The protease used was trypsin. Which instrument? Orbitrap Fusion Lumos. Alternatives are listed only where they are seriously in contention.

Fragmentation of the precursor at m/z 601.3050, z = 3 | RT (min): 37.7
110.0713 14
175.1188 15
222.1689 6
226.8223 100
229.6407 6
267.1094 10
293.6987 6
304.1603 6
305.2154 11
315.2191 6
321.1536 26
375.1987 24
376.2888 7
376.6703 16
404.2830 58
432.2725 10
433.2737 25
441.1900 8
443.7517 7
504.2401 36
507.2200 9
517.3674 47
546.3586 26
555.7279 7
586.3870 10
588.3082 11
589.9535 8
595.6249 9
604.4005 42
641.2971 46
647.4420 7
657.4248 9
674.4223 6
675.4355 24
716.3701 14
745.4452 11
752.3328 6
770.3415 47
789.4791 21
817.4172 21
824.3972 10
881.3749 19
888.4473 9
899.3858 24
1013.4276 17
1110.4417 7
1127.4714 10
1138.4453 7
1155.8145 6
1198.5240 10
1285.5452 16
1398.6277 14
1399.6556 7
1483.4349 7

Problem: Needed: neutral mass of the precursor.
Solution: With 1.00728 as the proton mass, (m/z − 1.00728) × 3 = 1800.893 Da.

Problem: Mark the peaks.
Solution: {"175.1188": "y1", "304.1603": "y2", "375.1987": "y3", "504.2401": "y4", "641.2971": "y5", "321.1536": "y5^2", "770.3415": "y6", "899.3858": "y7", "1013.4276": "y8", "507.2200": "y8^2", "1127.4714": "y9", "1285.5452": "y11", "1398.6277": "y12", "404.2830": "b1", "517.3674": "b2", "604.4005": "b3", "675.4355": "b4", "789.4791": "b5", "752.3328": "y6-18", "376.6703": "y6-18^2", "881.3749": "y7-18", "441.1900": "y7-18^2", "1110.4417": "y9-17", "555.7279": "y9-17^2", "586.3870": "b3-18", "657.4248": "b4-18", "376.2888": "a1", "647.4420": "a4", "595.6249": "precursor-17^3", "267.1094": "int EH", "110.0713": "imm H", "305.2154": "cleaved tag"}

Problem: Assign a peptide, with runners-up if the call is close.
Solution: [+304.2071]-VLSANNEEHEAER (99%)
Looks chimeric with: [+304.2071]-QLQQNATQAEVNR (3+), giving b2 546.3586, y5 588.3082, y6 716.3701, y7 817.4172, y8 888.4473